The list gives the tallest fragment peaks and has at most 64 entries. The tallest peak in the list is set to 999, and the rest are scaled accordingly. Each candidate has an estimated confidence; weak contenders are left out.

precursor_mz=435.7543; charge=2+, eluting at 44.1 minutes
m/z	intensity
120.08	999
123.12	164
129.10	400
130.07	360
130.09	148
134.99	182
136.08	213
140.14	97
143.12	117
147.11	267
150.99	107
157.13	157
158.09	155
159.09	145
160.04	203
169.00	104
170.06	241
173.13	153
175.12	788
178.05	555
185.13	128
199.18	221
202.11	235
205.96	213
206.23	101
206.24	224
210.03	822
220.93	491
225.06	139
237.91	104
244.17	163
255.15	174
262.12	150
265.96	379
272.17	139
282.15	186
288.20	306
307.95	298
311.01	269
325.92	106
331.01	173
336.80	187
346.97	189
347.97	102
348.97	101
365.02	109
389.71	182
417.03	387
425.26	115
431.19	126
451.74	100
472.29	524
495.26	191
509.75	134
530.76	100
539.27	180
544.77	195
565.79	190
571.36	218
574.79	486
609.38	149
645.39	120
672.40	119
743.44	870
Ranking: none found

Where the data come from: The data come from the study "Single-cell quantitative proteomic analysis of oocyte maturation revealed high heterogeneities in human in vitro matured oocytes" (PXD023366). The sample was obtained from Homo sapiens. Conditions of this sample: material: oocyte (single cell); time: germinal vesicle stage; treatment: none (immature). The proteins had been digested by trypsin. Fragment spectra were generated by HCD and measured on Q Exactive HF.